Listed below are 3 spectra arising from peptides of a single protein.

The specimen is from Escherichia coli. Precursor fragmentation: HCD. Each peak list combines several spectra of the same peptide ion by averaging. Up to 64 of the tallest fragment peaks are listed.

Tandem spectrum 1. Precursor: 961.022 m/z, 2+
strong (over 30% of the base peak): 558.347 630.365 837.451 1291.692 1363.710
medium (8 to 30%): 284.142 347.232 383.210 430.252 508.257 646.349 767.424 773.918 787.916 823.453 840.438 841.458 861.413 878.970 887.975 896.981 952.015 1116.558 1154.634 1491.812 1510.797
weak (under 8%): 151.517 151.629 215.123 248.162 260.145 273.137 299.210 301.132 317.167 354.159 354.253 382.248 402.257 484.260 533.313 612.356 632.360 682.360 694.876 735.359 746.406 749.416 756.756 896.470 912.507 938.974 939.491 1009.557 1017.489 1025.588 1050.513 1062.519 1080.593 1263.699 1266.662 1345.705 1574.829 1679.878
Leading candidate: KLGMKPGEAIEHPWVTK
Confidence in the match: 99%
Lower-ranked matches: -
Fragment annotation: 248.162 y2; 260.145 internal-MK; 284.142 internal-PW; 299.210 b3; 317.167 internal-GMK; 347.232 y3; 383.210 internal-PWV; 402.257 a4; 430.252 b4; 484.260 internal-PWVT; 533.313 y4; 558.347 b5; 612.356 y5-18; 630.365 y5; 646.349 b12^2; 682.360 y12^2; 694.876 b13^2; 746.406 y13^2; 749.416 y6-18; 767.424 y6; 787.916 b14^2; 823.453 b8-18; 837.451 b15^2; 840.438 y15^2; 841.458 b8; 878.970 b16-18^2; 887.975 b16^2; 896.470 y7; 896.981 y16^2; 912.507 b9; 952.015 parent-18^2; 1009.557 y8; 1025.588 b10; 1080.593 y9; 1154.634 b11; 1263.699 a12; 1266.662 y11; 1291.692 b12; 1345.705 y12-18; 1363.710 y12; 1491.812 y13; 1574.829 b14; 1679.878 y15

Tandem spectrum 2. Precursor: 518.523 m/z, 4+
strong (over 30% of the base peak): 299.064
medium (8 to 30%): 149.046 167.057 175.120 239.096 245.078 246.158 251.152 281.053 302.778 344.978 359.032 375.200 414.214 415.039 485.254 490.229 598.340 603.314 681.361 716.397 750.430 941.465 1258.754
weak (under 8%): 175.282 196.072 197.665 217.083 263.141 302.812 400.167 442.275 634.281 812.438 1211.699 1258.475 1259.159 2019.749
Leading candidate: LHYALVDEVDSILIDEAR
Confidence in the match: 99%
Lower-ranked matches: -
Fragment annotation: 175.120 y1; 246.158 y2; 251.152 b2; 375.200 y3; 414.214 b3; 485.254 b4; 490.229 y4; 598.340 b5; 603.314 y5; 716.397 y6; 812.438 b7

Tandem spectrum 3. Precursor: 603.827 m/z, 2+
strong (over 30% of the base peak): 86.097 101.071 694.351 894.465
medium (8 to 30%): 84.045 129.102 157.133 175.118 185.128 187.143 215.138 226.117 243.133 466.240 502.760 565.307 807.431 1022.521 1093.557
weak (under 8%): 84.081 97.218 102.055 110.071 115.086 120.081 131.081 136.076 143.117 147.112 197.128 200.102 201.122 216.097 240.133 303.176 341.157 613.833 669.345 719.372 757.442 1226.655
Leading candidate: LAQSIEVYQR
Confidence in the match: 99%
Lower-ranked matches: -
Fragment annotation: 84.045 imm(E-18); 86.097 imm(L/I); 101.071 imm(Q); 102.055 imm(E); 136.076 imm(Y); 157.133 a2; 175.118 y1; 185.128 b2; 200.102 internal-AQ; 201.122 internal-SI; 215.138 internal-IE-28; 216.097 internal-QS; 243.133 internal-IE; 303.176 y2; 466.240 y3; 502.760 y8-18^2; 565.307 y4; 694.351 y5; 807.431 y6; 894.465 y7; 1022.521 y8; 1093.557 y9

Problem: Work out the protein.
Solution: Protein translocase subunit SecA (secA, P10408).

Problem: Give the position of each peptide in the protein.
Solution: LHYALVDEVDSILIDEAR (203-220), KLGMKPGEAIEHPWVTK (609-625), LAQSIEVYQR (740-749).

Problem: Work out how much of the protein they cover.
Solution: The peptides include 45 of the 901 residues of the protein (5%).